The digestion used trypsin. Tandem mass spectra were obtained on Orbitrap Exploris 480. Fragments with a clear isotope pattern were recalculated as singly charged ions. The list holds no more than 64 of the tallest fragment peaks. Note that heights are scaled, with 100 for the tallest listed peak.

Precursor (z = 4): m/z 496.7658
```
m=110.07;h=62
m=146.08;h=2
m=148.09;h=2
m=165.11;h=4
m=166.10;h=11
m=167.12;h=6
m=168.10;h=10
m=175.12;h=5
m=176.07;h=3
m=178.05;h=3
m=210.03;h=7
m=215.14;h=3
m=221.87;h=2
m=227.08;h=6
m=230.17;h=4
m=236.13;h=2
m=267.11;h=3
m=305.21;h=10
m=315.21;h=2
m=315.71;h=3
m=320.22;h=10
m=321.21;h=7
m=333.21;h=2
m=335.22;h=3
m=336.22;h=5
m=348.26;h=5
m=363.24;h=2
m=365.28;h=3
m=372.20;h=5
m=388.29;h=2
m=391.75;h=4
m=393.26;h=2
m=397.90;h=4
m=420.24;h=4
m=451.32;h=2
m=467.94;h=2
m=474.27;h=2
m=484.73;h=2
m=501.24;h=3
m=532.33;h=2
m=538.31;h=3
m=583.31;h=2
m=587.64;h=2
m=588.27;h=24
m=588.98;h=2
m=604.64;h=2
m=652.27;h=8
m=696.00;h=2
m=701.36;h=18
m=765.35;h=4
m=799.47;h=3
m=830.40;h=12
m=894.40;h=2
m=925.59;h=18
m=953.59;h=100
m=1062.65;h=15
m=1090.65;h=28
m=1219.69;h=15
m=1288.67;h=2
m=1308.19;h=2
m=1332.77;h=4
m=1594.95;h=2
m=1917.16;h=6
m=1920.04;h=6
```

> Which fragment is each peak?
953.59 is b3, 110.07 is imm H, 1090.65 is b4, 588.27 is y5-CH4SO, 925.59 is a3, 701.36 is y6-CH4SO, 1219.69 is b5, 1062.65 is a4, 830.40 is y7-CH4SO, 305.21 is cleaved tag, 652.27 is y5, 175.12 is y1, 372.20 is y3-CH4SO, 420.24 is b1, 765.35 is y6, 1332.77 is b6, 501.24 is y4-CH4SO, 267.11 is int(HE), 894.40 is y7

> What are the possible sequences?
{"[+304.2071]-N[+0.9840]TK[+304.2071]HEISEM[+15.9949]NR": "99%"}

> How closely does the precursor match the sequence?
Theoretical m/z 496.7658; mass error 0.0 ppm.

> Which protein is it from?
Keratin, type II cytoskeletal 5 (Krt5, Q6P6Q2), residues 377 to 387 (not unique: other genes encoding it, 2).

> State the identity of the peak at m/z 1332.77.
At m/z 1332.77: b6, corresponding to the first 6 residues (NTKHEI), charge 1+.